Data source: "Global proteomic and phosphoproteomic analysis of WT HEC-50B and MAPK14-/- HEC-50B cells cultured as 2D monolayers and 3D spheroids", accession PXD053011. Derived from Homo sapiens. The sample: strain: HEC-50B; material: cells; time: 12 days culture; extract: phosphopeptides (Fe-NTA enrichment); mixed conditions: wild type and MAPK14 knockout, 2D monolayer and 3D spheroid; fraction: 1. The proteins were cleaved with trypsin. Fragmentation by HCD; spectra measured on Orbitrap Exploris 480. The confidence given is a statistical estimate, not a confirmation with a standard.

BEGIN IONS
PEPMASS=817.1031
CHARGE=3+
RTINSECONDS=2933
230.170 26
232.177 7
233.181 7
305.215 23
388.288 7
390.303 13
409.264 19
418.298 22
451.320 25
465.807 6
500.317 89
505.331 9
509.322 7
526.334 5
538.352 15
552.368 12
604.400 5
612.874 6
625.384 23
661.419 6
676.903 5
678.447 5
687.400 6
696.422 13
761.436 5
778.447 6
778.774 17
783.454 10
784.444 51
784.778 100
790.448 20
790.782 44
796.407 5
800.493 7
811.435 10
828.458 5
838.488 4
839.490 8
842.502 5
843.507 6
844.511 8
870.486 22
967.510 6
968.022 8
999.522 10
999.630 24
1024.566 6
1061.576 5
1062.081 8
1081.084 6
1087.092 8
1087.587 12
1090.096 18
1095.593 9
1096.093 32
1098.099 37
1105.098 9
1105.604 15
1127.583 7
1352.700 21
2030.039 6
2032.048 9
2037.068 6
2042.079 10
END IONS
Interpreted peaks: 784.778 parent-H3PO4+++ isotope, 500.317 b7-H3PO4++, 784.444 parent-H3PO4+++, 451.320 y1+, 999.630 b7-H3PO4+, 625.384 y3+, 305.215 intact tag, 870.486 y6+, 418.298 b1+, 1352.700 y10+, 409.264 b5++, 538.352 y2+, 696.422 y4+, 390.303 a1+, 783.454 y5+, 999.522 y7+, 811.435 parent-NH3+++, 505.331 b2+, 1127.583 y8+, 800.493 b5-NH3+, 967.510 y16-H3PO4++, 661.419 b4+, 465.807 b6++, 612.874 b9-H3PO4++, 676.903 b10-H3PO4++, 604.400 b3+, 828.458 b13-H3PO4++
Match: (+304.21)-ISVGRLS(+79.97)PQQESSASSK(+304.21) (confidence 99%)
Elemental formula: C88[13C]14H176N25[15N]4O37P | Precursor error: +0.2 ppm | Intensity explained: 57% | Source protein: Zinc finger protein 40 (HIVEP1, P15822) | Protein positions: 1729-1745 | Taxon: Homo sapiens | Measured neutral mass: 2448.287 Da | Order not shown by the fragments: P8-Q9